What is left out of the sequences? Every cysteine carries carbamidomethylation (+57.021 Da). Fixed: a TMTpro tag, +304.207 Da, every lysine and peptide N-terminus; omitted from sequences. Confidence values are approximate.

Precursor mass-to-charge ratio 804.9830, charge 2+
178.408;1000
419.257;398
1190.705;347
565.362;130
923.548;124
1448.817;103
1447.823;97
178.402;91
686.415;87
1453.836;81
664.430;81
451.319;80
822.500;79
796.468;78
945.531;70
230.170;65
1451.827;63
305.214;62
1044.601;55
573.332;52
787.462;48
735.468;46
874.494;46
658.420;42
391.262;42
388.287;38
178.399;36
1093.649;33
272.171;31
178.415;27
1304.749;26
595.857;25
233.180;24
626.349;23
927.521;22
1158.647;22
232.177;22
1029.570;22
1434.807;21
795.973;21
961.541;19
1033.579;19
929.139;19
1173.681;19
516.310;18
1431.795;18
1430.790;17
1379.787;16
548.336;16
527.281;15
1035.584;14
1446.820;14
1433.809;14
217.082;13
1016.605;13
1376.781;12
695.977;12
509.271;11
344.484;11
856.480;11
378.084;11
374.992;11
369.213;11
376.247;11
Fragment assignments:
305.21  tag ion
369.21  int(PGIT)
391.26  a1
419.26  b1
451.32  y1
516.31  b2
527.28  int(PGITSA)
548.34  y2-NH3
565.36  y2
573.33  b3
595.86  y9(2+)
658.42  a4
664.43  y3
686.42  b4
735.47  y4
787.46  b5
795.97  p-H2O(2+)
796.47  p-NH3(2+)
822.50  y5
856.48  b6-H2O
874.49  b6
923.55  y6
927.52  b7-H2O
945.53  b7
1016.61  a8
1044.60  b8
1093.65  y8
1158.65  b9
1173.68  y9-NH3
1190.71  y9
Best hit: NPGITSAVNK
Est. probability: 99%
Error: +1.4 ppm; Share of listed intensity explained: 51%; Backbone bonds with an ion: 9 of 9; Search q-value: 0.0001; Protein's organism: Homo sapiens; Measured neutral mass: 1607.951 Da

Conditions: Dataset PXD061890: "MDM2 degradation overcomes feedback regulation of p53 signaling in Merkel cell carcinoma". Organism(s): Homo sapiens. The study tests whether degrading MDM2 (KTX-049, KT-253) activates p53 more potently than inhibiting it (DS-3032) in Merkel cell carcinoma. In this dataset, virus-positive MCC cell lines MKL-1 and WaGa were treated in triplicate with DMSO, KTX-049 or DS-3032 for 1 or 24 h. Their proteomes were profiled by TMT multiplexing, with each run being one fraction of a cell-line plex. Cleaved with trypsin. For these measurements the instrument was Orbitrap Fusion Lumos and fragmentation was done by HCD.